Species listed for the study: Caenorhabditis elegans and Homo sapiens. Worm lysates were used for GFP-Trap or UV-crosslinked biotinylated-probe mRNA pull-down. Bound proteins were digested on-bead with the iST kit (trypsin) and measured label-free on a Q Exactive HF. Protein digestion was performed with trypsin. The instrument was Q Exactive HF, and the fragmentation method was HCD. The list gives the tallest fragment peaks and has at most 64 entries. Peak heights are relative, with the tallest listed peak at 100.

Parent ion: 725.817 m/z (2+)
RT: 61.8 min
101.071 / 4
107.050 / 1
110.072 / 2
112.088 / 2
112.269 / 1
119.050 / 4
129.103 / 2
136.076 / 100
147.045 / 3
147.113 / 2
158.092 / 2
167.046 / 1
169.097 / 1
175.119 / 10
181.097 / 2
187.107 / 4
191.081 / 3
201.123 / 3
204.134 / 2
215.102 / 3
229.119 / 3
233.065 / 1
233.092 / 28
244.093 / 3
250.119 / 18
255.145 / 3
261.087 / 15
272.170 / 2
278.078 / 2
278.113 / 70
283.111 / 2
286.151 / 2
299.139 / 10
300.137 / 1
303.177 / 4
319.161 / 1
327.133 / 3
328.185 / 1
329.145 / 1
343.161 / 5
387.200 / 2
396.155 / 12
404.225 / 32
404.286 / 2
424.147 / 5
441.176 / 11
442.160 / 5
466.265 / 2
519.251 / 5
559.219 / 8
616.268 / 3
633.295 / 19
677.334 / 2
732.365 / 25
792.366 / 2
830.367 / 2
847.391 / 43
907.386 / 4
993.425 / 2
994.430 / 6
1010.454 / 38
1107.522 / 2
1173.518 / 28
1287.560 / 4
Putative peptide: YNYYDVNDTGAR
Match confidence: confident
Alternatives: nothing close
Elemental formula: C63H87N17O23
Monoisotopic mass: 1449.6161 Da
Matched intensity: 79%
Bond coverage: 10 of 11
From protein: NADH dehydrogenase [ubiquinone] 1 alpha subcomplex subunit 9, mitochondrial (nduf-9, Q9N3H3)
Observed mass: 1449.619 Da
Peaks accounted for:
  112.088 immonium R-NH3
  136.076 immonium Y
  158.092 y1-NH3+
  175.119 y1+
  187.107 int. DV-CO
  215.102 int. DV
  250.119 a2+
  261.087 b2-NH3+
  278.113 b2+
  286.151 y3-NH3+
  299.139 int. YY-CO
  303.177 y3+
  327.133 int. YY
  329.145 int. DVN
  387.200 y4-NH3+
  404.225 y4+
  424.147 b3-NH3+
  441.176 b3+
  442.160 int. YYD
  519.251 y5+
  616.268 y6-NH3+
  633.295 y6+
  732.365 y7+
  830.367 y8-NH3+
  847.391 y8+
  993.425 y9-NH3+
  1010.454 y9+
  1173.518 y10+
  1287.560 y11+